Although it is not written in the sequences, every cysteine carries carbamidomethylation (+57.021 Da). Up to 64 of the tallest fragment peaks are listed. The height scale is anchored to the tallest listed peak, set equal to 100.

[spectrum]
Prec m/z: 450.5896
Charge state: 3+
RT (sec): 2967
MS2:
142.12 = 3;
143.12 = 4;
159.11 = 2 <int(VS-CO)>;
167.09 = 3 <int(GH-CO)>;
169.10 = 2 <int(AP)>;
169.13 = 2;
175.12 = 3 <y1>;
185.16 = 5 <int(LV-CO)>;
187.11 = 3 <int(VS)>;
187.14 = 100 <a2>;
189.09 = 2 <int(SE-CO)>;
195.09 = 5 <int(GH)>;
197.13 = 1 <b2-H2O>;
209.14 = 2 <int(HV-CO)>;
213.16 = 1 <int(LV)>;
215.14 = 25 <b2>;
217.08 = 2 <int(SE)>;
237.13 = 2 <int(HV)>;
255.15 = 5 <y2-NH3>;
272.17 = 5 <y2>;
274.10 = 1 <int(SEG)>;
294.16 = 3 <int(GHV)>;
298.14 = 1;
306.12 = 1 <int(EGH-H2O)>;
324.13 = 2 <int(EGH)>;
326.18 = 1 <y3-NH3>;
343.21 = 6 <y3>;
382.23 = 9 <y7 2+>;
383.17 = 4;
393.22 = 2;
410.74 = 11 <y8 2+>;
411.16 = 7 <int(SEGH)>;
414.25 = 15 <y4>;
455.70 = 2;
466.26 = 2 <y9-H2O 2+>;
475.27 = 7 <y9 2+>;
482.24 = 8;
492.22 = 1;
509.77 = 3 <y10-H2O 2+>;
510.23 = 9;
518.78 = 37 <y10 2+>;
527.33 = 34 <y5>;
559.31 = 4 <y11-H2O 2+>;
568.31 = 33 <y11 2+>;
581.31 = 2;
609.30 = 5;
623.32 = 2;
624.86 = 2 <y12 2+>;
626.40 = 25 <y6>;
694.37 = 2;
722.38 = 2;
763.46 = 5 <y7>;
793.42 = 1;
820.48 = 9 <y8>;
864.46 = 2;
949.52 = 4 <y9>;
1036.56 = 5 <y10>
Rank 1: TLVSEGHVLAAPR
Reliability: 99%
Lower-ranked matches: none found
PTMs: none | Chemical formula: C59H100N18O18 | Precursor mass error: +0.5 ppm | Backbone bonds with an ion: 12 of 12 | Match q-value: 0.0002 | Protein: Staphylococcal nuclease domain-containing protein 1 (RvY_09176-1, A0A1D1VD12) | Protein positions: 851-863 | Neutral mass: 1348.747 Da | Order taken from the database: none

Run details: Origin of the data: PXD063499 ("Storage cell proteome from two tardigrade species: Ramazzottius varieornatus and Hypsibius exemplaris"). The study's record names Ramazzottius varieornatus and Hypsibius exemplaris. Proteins were digested with trypsin. Acquisition: HCD on Orbitrap Exploris 480.